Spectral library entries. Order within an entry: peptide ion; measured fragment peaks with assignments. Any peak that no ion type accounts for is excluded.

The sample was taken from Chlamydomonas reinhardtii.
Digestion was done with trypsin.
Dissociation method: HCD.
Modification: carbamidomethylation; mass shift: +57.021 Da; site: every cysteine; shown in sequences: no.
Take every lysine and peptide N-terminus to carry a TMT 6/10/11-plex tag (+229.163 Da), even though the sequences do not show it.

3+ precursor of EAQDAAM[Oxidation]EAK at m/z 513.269
673.333 <100> = b(4)
376.274 <61> = y(1)
230.169 <52> = whole tag
447.311 <52> = y(2)
744.369 <41> = b(5)
576.353 <39> = y(3)
815.406 <29> = b(6)
659.390 <20> = y(4)-64
430.248 <14> = b(2)
359.211 <12> = b(1)
558.344 <12> = y(3)-18
558.306 <10> = b(3)
730.426 <7> = y(5)-64
787.410 <4> = a(6)
Confidence: confident

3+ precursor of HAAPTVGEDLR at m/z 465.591
288.202 <100> = y(2)
509.302 <77> = b(3)
367.228 <72> = b(1)
438.265 <72> = b(2)
230.169 <58> = whole tag
175.118 <50> = y(1)
589.292 <30> = y(5)
219.636 <19> = b(2)^2
688.360 <19> = y(6)
171.112 <17> = int(PT-28)
789.406 <16> = y(7)
181.097 <16> = int(PT-18)
110.071 <15> = immonium H
158.092 <13> = y(1)-17
184.118 <12> = b(1)^2
302.097 <11> = int(GED)
339.233 <11> = a(1)
271.175 <11> = y(2)-17
481.306 <9> = a(3)
410.270 <8> = a(2)
199.107 <8> = int(PT)
187.071 <7> = int(GE)
403.229 <7> = y(3)
255.155 <7> = b(3)^2
201.123 <6> = int(TV)
886.461 <6> = y(8)
112.087 <6> = immonium R-17
183.112 <5> = int(TV-18)
689.390 <5> = b(5)-18
707.402 <5> = b(5)
345.198 <5> = b(5)-18^2
295.150 <4> = y(5)^2
173.128 <3> = int(TV-28)
Confidence: confident

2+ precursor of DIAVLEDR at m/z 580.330
175.118 <100> = y(1)
628.385 <72> = b(4)
529.317 <71> = b(3)
290.145 <50> = y(2)
345.196 <44> = b(1)
815.460 <40> = y(7)
741.468 <26> = b(5)
458.280 <24> = b(2)
230.169 <17> = whole tag
158.092 <14> = y(1)-17
985.539 <13> = b(7)
870.511 <13> = b(6)
273.118 <13> = y(2)-17
702.376 <12> = y(6)
430.285 <11> = a(2)
112.087 <9> = immonium R-17
600.390 <9> = a(4)
631.340 <6> = y(5)
501.322 <6> = a(3)
284.196 <5> = int(IAV)
515.244 <5> = y(4)-17
532.271 <5> = y(4)
402.161 <3> = y(3)-17
243.133 <3> = int(LE)
419.187 <3> = y(3)
571.324 <3> = parent-18^2
713.473 <3> = a(5)
185.128 <3> = int(IA)
213.159 <3> = int(VL)
358.159 <2> = int(LED)
842.515 <2> = a(6)
215.139 <2> = int(LE-28)
157.108 <2> = y(1)-18
Confidence: confident